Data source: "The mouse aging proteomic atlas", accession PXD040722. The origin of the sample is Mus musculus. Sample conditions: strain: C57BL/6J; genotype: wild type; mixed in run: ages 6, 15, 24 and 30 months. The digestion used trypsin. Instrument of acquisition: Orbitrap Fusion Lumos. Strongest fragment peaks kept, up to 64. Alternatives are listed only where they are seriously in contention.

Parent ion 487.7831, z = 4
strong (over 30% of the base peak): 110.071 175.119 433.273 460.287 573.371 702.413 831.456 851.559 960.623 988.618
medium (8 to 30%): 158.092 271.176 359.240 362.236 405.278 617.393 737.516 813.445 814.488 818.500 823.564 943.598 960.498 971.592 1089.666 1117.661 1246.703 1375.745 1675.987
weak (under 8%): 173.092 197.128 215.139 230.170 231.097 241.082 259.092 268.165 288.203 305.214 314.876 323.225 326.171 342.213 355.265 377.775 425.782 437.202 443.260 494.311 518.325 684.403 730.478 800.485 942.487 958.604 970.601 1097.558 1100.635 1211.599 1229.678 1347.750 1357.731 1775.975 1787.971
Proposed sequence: [+304.2071]-K[+304.2071]NHEEEITALR (0.99)
Modified residues: a TMTpro tag on the N-terminus and a TMTpro tag on K1; Mass error: -0.1 ppm; Share of listed intensity explained: 80%; Bonds covered: 10 of 10; Protein match: Keratin, type I cytoskeletal 19 (Krt19, P19001)
Fragment annotation:
* 110.071 = H immonium
* 158.092 = y1-NH3
* 173.092 = internal TA
* 175.119 = y1
* 197.128 = internal IT-H2O
* 215.139 = internal IT
* 231.097 = internal EE-CO
* 241.082 = internal EE-H2O
* 259.092 = internal EE
* 271.176 = y2-NH3
* 288.203 = y2
* 305.214 = cleaved tag
* 342.213 = y3-NH3
* 359.240 = y3
* 443.260 = y4-NH3
* 460.287 = y4
* 573.371 = y5
* 684.403 = y6-H2O
* 702.413 = y6
* 737.516 = b1
* 813.445 = y7-H2O
* 823.564 = a2
* 831.456 = y7
* 851.559 = b2
* 942.487 = y8-H2O
* 960.498 = y8
* 960.623 = a3
* 970.601 = b3-H2O
* 971.592 = b3-NH3
* 988.618 = b3
* 1089.666 = a4
* 1097.558 = y9
* 1100.635 = b4-NH3
* 1117.661 = b4
* 1211.599 = y10
* 1229.678 = b5-NH3
* 1246.703 = b5
* 1347.750 = a6
* 1357.731 = b6-H2O
* 1375.745 = b6